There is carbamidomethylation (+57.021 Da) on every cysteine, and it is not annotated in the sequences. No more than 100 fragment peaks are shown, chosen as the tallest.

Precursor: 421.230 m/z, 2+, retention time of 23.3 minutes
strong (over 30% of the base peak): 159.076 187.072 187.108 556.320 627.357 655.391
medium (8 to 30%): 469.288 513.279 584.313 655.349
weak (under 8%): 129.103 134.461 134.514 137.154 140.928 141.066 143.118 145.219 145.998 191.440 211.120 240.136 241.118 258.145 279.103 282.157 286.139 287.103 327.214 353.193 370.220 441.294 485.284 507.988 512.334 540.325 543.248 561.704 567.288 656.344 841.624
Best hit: DAVARAAPA
Estimated probability: 0.99
PTMs: none; Molecular formula: C35H60N12O12; Calculated monoisotopic mass: 840.4454 Da; Explained intensity: 84%; Source protein: Large ribosomal subunit protein uL22 (LOC113503318, A0A7E5WJV7); Protein positions: 155-163; Organism: Trichoplusia ni
Peak assignments:
187.108	y2
258.145	y3
485.284	y5
556.320	y6
655.391	y7
187.072	b2
286.139	b3
513.279	b5
584.313	b6
655.349	b7
240.136	y3-H2O
567.288	b6-NH3
159.076	a2
627.357	a7
327.214	internal-VAR
370.220	internal-ARAA

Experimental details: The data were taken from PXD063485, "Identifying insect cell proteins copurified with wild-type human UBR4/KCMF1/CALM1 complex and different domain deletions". Species: Trichoplusia ni. Experimental condition: strain: High Five cells; material: purified recombinant human UBR4/KCMF1/CALM1 complex with copurified insect proteins; extract: HisTrap affinity and size-exclusion purification. Enzyme used for proteolysis: Asp-N. MS2 spectra: HCD, acquired on Orbitrap Exploris 480.